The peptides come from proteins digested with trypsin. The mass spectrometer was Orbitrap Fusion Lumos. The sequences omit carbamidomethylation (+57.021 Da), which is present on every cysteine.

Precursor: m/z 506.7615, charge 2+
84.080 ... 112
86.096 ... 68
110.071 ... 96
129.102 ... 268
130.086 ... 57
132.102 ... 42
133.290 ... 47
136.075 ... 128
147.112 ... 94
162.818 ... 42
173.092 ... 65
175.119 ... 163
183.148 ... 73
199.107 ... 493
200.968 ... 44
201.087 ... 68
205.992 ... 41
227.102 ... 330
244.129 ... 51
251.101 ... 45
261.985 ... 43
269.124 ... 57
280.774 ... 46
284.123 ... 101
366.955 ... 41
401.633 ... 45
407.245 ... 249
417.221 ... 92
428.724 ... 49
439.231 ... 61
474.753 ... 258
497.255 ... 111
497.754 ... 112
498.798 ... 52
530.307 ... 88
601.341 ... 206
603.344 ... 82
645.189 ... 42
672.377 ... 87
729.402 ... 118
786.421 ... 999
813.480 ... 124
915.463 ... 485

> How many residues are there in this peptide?
The peptide is 10 residues long.

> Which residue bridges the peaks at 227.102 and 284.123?
A gap of 57.021 fits glycine (G), residue mass 57.021.

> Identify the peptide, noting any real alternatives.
{"PEGGAALNQR": "99%"}

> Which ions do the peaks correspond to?
86.096 L/I immonium
175.119 y1
199.107 a2
227.102 b2
284.123 b3
417.221 y3
497.754 precursor-H2O++
530.307 y4
601.341 y5
672.377 y6
729.402 y7
786.421 y8
915.463 y9